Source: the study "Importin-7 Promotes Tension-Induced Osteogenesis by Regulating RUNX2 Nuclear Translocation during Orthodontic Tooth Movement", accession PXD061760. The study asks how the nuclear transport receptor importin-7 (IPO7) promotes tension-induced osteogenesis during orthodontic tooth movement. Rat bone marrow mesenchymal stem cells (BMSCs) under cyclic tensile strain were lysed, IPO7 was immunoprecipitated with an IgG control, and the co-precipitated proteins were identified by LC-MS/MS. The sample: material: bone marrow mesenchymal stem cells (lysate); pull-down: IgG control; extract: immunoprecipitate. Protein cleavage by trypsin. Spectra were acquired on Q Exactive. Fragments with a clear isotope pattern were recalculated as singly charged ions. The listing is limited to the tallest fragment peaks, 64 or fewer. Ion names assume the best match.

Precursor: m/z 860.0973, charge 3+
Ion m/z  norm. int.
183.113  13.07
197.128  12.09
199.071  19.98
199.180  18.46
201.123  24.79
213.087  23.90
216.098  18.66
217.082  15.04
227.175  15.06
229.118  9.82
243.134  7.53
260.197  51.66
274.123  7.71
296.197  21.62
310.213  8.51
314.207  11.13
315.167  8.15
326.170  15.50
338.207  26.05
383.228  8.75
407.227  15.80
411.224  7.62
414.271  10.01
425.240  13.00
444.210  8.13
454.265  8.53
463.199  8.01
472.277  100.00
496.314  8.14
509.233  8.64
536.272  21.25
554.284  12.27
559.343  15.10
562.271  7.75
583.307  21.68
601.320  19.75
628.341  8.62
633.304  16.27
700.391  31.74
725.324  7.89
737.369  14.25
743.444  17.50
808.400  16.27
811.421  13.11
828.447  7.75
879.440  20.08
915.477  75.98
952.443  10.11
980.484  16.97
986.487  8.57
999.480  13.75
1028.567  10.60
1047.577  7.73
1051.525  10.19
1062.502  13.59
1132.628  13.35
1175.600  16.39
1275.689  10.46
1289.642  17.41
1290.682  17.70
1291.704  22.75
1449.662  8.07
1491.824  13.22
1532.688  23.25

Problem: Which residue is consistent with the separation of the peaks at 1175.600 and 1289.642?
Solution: Peak-to-peak difference 114.042; matches asparagine (N), residue mass 114.043.

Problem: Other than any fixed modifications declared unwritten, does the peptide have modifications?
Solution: Yes, the peptide bears cyclisation to pyroglutamate on the N-terminus and carbamidomethylation on C12.

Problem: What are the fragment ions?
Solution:
- 183.11: int. LS-H2O
- 197.13: a2
- 199.07: int. SE-H2O
- 199.18: int. LL-CO
- 201.12: int. LS
- 213.09: int. PD
- 216.10: int. SQ
- 217.08: int. SE
- 227.18: int. LL
- 229.12: int. VE
- 243.13: int. EI
- 260.20: y2
- 296.20: int. LLS-H2O
- 310.21: a3
- 314.21: int. LLS
- 315.17: int. SQV
- 326.17: int. VEP
- 338.21: b3
- 407.23: b4-H2O
- 425.24: b4
- 444.21: int. SQVE
- 454.27: y4-H2O
- 472.28: y4
- 509.23: int. IEEH
- 536.27: b5-H2O
- 554.28: b5
- 583.31: y5-H2O
- 601.32: y5
- 700.39: y6
- 811.42: y7-NH3
- 828.45: y7
- 915.48: y8
- 980.48: b17-H2O²⁺
- 1028.57: y9
- 1062.50: b9
- 1175.60: b10
- 1289.64: b11
- 1449.66: b12
- 1532.69: b13-H2O

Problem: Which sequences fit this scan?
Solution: [Gln->pyro-Glu]-QLLSEIEEHLNC[Carbamidomethyl]TISQVEPDIK, probability 99%